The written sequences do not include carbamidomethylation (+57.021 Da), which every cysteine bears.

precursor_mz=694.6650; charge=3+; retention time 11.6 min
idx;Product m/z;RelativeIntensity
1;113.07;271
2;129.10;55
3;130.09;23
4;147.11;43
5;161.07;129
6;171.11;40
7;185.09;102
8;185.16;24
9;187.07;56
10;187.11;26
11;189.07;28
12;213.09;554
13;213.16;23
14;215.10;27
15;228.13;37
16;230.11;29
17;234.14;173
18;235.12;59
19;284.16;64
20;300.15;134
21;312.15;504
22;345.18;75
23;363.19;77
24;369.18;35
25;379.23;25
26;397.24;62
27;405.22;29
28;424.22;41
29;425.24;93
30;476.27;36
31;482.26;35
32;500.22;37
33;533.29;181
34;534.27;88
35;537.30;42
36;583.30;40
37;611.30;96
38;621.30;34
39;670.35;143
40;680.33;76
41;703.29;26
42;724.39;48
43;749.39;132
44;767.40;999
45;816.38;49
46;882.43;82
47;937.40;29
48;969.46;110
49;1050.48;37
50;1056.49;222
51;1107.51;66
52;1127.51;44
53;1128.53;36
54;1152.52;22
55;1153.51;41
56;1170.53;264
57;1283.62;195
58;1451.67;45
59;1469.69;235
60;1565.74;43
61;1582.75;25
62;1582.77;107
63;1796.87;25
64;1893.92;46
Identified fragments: 147.11 (y1+ +K), 234.14 (y2+ +S), 363.19 (y3+ +E), 476.27 (y4+ +I), 533.29 (y5+ +G), 670.35 (y6+ +H), 767.40 (y7+ +P), 882.43 (y8+ +D), 969.46 (y9+ +S), 1056.49 (y10+ +S), 1170.53 (y11+ +N), 1283.62 (y12+ +L), 1469.69 (y14+ +GE), 1582.77 (y15+ +L), 1796.87 (y17+ +DV), 1893.92 (y18+ +P), 189.07 (b2+ +GM), 500.22 (b5+ +PDV), 129.10 (y1-H2O+), 130.09 (y1-NH3+), 345.18 (y3-H2O+), 749.39 (y7-H2O+), 1152.52 (y11-H2O+), 1153.51 (y11-NH3+), 1451.67 (y14-H2O+), 1565.74 (y15-NH3+), 161.07 (a2+), 171.11 (internal-LG), 185.09 (internal-PD-CO), 185.16 (internal-VL-CO), 187.07 (internal-GE), 187.11 (internal-DV-CO), 213.09 (internal-PD), 213.16 (internal-VL), 215.10 (internal-DV), 228.13 (internal-LN), 235.12 (internal-PH), 300.15 (internal-LGE), 312.15 (internal-PDV), 405.22 (internal-PHGI), 425.24 (internal-PDVL), 482.26 (internal-PDVLG), 611.30 (internal-PDVLGE), 621.30 (internal-PHGIES)
Best match: GMPDVLGELNSSDPHGIESK
Probability correct: 99%
Modified residues: none
Calculated mass: 2080.9735 Da
Mass error: -0.2 ppm
Matched intensity: 83%
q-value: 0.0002
Neutral mass: 2080.973 Da
Order not shown by the fragments: G1-M2, D4-V5, G7-E8

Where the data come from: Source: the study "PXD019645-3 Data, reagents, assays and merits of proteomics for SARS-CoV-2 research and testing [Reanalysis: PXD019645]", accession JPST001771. Sample details: material: cells. Proteins were cut into peptides with trypsin. Source instrument: Orbitrap Fusion Lumos.